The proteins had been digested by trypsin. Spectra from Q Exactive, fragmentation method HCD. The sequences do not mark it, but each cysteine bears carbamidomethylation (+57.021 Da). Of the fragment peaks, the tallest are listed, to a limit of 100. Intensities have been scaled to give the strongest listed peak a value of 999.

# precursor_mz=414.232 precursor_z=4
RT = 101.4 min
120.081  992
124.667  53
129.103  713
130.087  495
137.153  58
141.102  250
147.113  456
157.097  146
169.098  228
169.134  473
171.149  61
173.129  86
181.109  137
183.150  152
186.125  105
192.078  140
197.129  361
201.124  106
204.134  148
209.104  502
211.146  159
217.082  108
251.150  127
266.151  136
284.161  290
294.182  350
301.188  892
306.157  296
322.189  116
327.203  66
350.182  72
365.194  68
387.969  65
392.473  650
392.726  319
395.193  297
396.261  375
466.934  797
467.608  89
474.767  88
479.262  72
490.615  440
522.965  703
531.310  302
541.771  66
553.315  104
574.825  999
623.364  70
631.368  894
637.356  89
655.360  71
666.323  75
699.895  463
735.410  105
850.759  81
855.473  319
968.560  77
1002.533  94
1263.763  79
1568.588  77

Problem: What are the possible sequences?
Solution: SPAHLSLIREAANFK
Match confidence: 0.99

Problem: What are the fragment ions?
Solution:
  147.113 y1
  294.182 y2
  479.262 y4
  474.767 y8^2
  531.310 y9^2
  574.825 y10^2
  631.368 y11^2
  699.895 y12^2
  466.934 y12^3
  735.410 y13^2
  490.615 y13^3
  522.965 y14^3
  392.473 y14^4
  129.103 y1-H2O
  130.087 y1-NH3
  157.097 a2
  141.102 int. PA-CO
  169.098 int. PA
  173.129 int. LS-CO
  181.109 int. AH-CO
  201.124 int. LS
  209.104 int. AH
  251.150 int. HL
  306.157 int. PAH
  322.189 int. AHL
  120.081 Imm-F
  392.726 y14^4 M+1